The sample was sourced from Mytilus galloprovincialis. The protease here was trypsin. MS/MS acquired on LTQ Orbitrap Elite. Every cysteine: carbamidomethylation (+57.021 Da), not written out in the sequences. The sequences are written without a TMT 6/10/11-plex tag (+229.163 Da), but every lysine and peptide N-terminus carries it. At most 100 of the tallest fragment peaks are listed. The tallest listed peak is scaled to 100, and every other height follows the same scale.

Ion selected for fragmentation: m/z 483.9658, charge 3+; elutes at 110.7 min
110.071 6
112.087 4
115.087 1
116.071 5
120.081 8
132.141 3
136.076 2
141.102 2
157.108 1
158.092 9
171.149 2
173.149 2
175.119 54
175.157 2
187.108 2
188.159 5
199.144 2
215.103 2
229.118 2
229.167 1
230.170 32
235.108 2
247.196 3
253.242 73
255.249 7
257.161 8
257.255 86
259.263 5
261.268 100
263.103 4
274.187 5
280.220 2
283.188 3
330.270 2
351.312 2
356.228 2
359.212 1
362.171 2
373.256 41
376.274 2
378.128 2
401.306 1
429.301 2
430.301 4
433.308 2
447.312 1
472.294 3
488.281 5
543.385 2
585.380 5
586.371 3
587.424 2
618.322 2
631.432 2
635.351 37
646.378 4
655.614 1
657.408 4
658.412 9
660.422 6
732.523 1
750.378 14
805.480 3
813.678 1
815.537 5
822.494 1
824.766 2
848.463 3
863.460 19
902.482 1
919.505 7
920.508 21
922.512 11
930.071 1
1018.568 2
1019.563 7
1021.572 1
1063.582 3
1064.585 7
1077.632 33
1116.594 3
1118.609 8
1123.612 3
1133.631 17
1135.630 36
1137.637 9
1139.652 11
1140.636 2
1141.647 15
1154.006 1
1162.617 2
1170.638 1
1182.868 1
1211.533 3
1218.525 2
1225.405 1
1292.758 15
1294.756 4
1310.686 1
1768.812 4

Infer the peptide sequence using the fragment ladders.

The precursor ion at m/z 483.9658 carries charge 3+, so its neutral mass is 1448.876 Da.

For the y series, read from the C-terminus and start from water plus a proton (19.018):
y1 175.119: +156.101 = R
y2 274.187: +99.068 = V
y3 373.256: +99.069 = V
y4 488.281: +115.025 = D
y5 635.351: +147.070 = F
y6 750.378: +115.027 = D
y7 863.460: +113.082 = L/I
Between the last y ion and the whole peptide (MH+): 586.42 = K(+229.16) with the terminal +229.16

For the b series, read from the N-terminus and start from a proton (1.007):
b1 587.424: +586.417 = K(+229.16) with the terminal +229.16
b3 815.537: +228.113 = possibly D + L/I, or E + V, or M + P
b5 1077.632: +262.095 = possibly D + F, or M + M
From the last b ion to the whole peptide (MH+, less water): 354.24 = a gap (residues unknown)

Match = KLDFDVVR, mass (calc.) = 1448.876 Da. These steps cannot tell L from I.

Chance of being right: 0.99
Matched peaks: 112.087: R-NH3 immonium | 120.081: F immonium | 157.108: y1-H2O+ | 158.092: y1-NH3+ | 175.119: y1+ | 230.170: whole tag | 257.161: y2-NH3+ | 274.187: y2+ | 356.228: y3-NH3+ | 362.171: internal FDV | 373.256: y3+ | 378.128: internal DFD | 488.281: y4+ | 587.424: b1+ | 618.322: y5-NH3+ | 635.351: y5+ | 750.378: y6+ | 815.537: b3+ | 863.460: y7+ | 1077.632: b5+